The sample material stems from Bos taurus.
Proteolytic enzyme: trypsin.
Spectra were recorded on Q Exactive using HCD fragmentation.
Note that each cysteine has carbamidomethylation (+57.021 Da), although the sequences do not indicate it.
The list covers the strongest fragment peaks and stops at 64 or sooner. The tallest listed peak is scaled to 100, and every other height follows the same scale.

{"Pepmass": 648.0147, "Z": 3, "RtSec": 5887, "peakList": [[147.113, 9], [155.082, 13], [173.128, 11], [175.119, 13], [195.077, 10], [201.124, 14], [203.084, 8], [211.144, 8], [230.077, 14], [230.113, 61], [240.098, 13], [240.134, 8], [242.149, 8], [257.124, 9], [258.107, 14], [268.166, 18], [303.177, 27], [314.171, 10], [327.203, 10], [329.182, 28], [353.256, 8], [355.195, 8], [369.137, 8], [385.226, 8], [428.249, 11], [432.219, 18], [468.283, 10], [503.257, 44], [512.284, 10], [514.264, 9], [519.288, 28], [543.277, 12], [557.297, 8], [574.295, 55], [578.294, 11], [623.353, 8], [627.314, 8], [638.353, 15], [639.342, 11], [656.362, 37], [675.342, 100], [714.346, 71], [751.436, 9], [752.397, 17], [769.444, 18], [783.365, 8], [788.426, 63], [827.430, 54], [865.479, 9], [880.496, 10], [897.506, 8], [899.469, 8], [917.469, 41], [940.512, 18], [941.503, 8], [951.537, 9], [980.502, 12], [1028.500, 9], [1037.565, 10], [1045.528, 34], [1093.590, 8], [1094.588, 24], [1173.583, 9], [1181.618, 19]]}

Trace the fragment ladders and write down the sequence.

Precursor m/z = 648.0147, charge = 3+, neutral mass = 1941.022 Da.

y series (read from the C-terminus; start 19.018, water plus a proton):
y1 175.119: +156.101 = R
y2 303.177: +128.058 = Q
y3 432.219: +129.042 = E
y4 503.257: +71.038 = A
y5 574.295: +71.038 = A
y6 675.342: +101.047 = T
y7 788.426: +113.084 = L/I
y8 917.469: +129.043 = E
y9 1045.528: +128.059 = Q
y10 1173.583: +128.055 = Q
What is left from the last y ion to MH+: 768.45 = a stretch that the mass alone does not identify

b series, N-terminal residue first, counted from a proton (1.007):
b2 230.113: +229.106 = a mass that would fit Q + T
b3 329.182: +99.069 = V
b4 428.249: +99.067 = V
b5 543.277: +115.028 = D
b6 656.362: +113.085 = L/I
b7 769.444: +113.082 = L/I
b8 897.506: +128.062 = Q

Sequence with mass gaps: <229.106>VVDLLQQELTAAEQR. L is written for L/I.

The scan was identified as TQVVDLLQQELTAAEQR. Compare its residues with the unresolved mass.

- TQ: calculated 229.106, observed 229.106
Whole peptide: calculated 1941.017 Da, measured 1941.022.

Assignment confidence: 99%
What each peak is: 675.342: y(6) | 788.426: y(7) | 230.113: b(2) | 574.295: y(5) | 503.257: y(4) | 917.469: y(8) | 656.362: b(6) | 1045.528: y(9) | 329.182: b(3) | 303.177: y(2) | 432.219: y(3) | 769.444: b(7) | 638.353: b(6)-18 | 258.107: int. QE | 240.098: int. QE-18 | 175.119: y(1) | 543.277: b(5) | 578.294: y(10)-18(2+) | 428.249: b(4) | 314.171: int. VVD | 327.203: int. QVV | 514.264: y(9)-18(2+) | 751.436: b(7)-18 | 1028.500: y(9)-17 | 1173.583: y(10) | 257.124: int. QQ | 242.149: int. LQ | 897.506: b(8)
Further peaks fit a co-eluting peptide: LSGPLISDFFAK [z=2] - 147.113: y(1) | 201.124: b(2) | 355.195: b(4) | 468.283: b(5) | 512.284: y(4) | 627.314: y(5) | 714.346: y(6) | 827.430: y(7) | 940.512: y(8) | 1037.565: y(9) | 1094.588: y(10) | 1181.618: y(11)